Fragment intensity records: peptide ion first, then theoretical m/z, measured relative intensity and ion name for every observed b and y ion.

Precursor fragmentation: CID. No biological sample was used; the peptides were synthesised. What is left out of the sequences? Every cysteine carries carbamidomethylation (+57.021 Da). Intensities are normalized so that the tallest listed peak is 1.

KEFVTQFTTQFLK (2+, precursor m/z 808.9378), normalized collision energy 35
258.145 0.10 <b2+>
260.197 0.07 <y2+>
407.265 0.20 <y3+>
491.256 0.03 <b8++>
504.282 0.23 <b4+>
506.777 0.07 <y8++>
535.324 0.17 <y4+>
541.779 0.10 <b9++>
557.301 0.03 <y9++>
605.329 0.30 <b5+>
606.835 0.10 <y10++>
636.372 0.23 <y5+>
679.343 0.17 <b11++>
680.369 0.13 <y11++>
733.388 0.23 <b6+>
735.885 0.17 <b12++>
737.419 0.60 <y6+>
744.890 0.33 <y12++>
880.456 0.17 <b7+>
884.488 0.57 <y7+>
981.504 0.07 <b8+>
1012.546 0.37 <y8+>
1082.552 0.10 <b9+>
1113.594 1.00 <y9+>
1210.610 0.20 <b10+>
1212.662 0.33 <y10+>
1357.679 0.20 <b11+>
1359.731 0.50 <y11+>
1470.763 0.27 <b12+>
1488.773 0.30 <y12+>

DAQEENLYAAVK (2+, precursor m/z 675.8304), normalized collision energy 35
246.181 0.13 <y2+>
315.130 0.11 <b3+>
317.218 0.21 <y3+>
388.255 0.39 <y4+>
444.173 0.20 <b4+>
551.319 0.53 <y5+>
573.215 0.15 <b5+>
582.798 1.00 <y10++>
618.317 0.09 <y11++>
664.403 0.16 <y6+>
687.258 0.03 <b6+>
778.446 0.51 <y7+>
800.342 0.25 <b7+>
907.488 0.62 <y8+>
963.405 0.21 <b8+>
1034.443 0.17 <b9+>
1036.531 0.78 <y9+>
1105.480 0.20 <b10+>
1164.589 0.04 <y10+>
1204.548 0.42 <b11+>

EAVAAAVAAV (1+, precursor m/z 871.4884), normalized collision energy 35
442.230 0.03 <b5+>
513.267 0.12 <b6+>
572.340 0.02 <y7+>
612.335 0.29 <b7+>
683.372 0.48 <b8+>
754.409 1.00 <b9+>

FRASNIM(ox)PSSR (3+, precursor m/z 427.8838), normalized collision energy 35
223.622 0.10 <y4++>
288.648 0.02 <b5++>
297.139 0.15 <y5++>
345.190 0.12 <b6++>
349.183 0.02 <y3+>
353.681 0.10 <y6++>
410.703 0.40 <y7++>
418.708 0.88 <b7++>
446.236 1.00 <y4+>
576.289 0.07 <b5+>
593.271 0.14 <y5+>
689.373 0.13 <b6+>
836.408 0.04 <b7+>